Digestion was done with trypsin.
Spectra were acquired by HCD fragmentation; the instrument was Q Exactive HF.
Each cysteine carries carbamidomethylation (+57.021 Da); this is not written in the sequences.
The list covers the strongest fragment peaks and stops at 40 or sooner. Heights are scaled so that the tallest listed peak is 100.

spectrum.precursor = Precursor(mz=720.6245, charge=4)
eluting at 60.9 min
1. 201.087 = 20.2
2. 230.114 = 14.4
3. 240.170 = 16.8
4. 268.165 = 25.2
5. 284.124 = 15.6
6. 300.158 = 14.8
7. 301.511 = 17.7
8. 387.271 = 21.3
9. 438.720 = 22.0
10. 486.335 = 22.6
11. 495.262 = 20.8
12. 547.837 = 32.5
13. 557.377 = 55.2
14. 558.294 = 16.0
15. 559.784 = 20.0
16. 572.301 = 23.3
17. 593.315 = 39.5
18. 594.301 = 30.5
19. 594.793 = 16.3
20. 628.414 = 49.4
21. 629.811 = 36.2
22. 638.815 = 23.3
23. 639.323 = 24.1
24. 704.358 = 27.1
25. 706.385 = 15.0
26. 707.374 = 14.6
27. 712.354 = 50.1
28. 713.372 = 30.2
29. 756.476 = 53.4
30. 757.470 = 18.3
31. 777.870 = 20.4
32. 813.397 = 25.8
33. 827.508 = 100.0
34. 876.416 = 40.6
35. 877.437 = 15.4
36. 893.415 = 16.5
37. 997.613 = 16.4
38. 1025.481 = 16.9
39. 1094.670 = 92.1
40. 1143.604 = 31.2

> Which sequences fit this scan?
GHRIEPGEIESAFMACPGIAQAAVLVR
Conf.: almost certain, 99%

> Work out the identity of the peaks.
827.508,y8+
1094.670,y11+
557.377,y5+
756.476,y7+
712.354,b13++
628.414,y6+
593.315,b5+
629.811,b12-H2O++
547.837,y11++
594.301,b11-H2O++
813.397,b15++
268.165,internal-PGI
638.815,b12++
486.335,y4+
438.720,b8++
387.271,y3+
495.262,b9++
777.870,b14++
559.784,b10++
893.415,b16++
997.613,y10+
594.793,b11-NH3++
284.124,internal-EPG
300.158,internal-GEI

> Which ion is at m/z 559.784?
m/z 559.784 is b10++: the first 10 residues (GHRIEPGEIE), charge 2+.

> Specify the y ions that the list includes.
y3, y4, y5, y6, y7, y8, y10 and y11.

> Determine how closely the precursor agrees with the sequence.
That is an error of +3.7 ppm, since the calculated m/z is 720.6218.

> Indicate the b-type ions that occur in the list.
b5, b8, b9, b10, b12, b13, b14, b15 and b16.